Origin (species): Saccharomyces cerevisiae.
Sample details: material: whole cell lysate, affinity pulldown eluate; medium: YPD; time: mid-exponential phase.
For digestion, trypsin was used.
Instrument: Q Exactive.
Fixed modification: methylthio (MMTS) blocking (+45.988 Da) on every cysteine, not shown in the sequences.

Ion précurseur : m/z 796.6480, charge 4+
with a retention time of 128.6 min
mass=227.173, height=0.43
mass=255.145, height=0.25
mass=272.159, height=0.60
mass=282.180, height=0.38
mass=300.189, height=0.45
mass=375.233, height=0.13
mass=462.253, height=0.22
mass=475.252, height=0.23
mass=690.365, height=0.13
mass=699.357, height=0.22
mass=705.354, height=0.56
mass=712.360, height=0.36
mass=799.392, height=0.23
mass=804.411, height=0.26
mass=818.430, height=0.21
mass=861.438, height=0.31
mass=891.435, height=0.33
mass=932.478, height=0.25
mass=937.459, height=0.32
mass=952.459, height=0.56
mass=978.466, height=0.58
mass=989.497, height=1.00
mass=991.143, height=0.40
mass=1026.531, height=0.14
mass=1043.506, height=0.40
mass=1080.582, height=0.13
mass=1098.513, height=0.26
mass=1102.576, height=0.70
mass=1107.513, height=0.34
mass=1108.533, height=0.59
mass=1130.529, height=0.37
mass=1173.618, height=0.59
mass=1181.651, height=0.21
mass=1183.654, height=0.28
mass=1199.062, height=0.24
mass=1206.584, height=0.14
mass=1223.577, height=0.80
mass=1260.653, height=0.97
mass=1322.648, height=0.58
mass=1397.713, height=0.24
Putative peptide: VLSLSSSLHSSPN[+0.9840]NSGFAHSALGNLSNESLR - 85% / VLSLSSSLHSSPNN[+0.9840]SGFAHSALGNLSNESLR - 5%
The site of the modification is ambiguous.
Formula: C134H215N41O49 | Calculated monoisotopic mass: 3182.5592 Da | Precursor error: +1.1 ppm | Explained intensity: 55% | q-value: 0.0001 | Taxon: Saccharomyces cerevisiae
Annotated peaks (first sequence): internal SAL at 272.159 | b3-H2O at 282.180 | b3 at 300.189 | y3 at 375.233 | y13-H2O²⁺ at 690.365 | y13²⁺ at 699.357 | y6 at 705.354 | y15-H2O²⁺ at 799.392 | y7 at 818.430 | y8 at 932.478 | y18²⁺ at 937.459 | y9 at 989.497 | y29³⁺ at 991.143 | y20²⁺ at 1043.506 | b11-H2O at 1080.582 | y10 at 1102.576 | y22²⁺ at 1130.529 | y11 at 1173.618 | y23²⁺ at 1199.062 | y12 at 1260.653 | y13 at 1397.713